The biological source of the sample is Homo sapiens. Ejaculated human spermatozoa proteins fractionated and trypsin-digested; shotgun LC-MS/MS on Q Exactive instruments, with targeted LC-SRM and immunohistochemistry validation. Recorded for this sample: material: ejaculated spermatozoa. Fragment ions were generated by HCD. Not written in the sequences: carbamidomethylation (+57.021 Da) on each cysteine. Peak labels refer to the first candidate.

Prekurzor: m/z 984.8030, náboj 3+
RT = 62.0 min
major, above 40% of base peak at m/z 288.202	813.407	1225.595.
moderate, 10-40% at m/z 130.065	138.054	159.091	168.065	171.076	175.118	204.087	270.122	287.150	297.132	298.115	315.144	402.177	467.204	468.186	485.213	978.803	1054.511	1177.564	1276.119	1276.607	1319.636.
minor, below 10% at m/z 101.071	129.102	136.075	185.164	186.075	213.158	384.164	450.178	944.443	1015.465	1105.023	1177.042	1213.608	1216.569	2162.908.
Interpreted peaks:
175.118 → y1 +R
288.202 → y2 +L
813.407 → y7
944.443 → y8 +M
1213.608 → y11 +PTA
1054.511 → y19^2
1105.023 → y20^2 +T
1177.042 → y22^2 +GS
1225.595 → y23^2 +P
1276.119 → y24^2 +T
1319.636 → y25^2 +S
315.144 → b2 +QW
402.177 → b3 +S
1216.569 → y23-H2O^2
297.132 → b2-H2O
298.115 → b2-NH3
384.164 → b3-H2O
485.213 → b4-H2O
101.071 → a1
287.150 → a2
978.803 → precursor-H2O^3
159.091 → imm W
What it could be:
1) QWSTPGSTPSRWPSPSPTAMPSPEDLR | 0.90
Modified residues: none
Monoisotopic mass: 2951.3872 Da
Precursor mass error: -0.0 ppm
Matched intensity: 71%
Order taken from the database: Q1-W2, G6-S7, P9-S16, P17-A19, P21-D25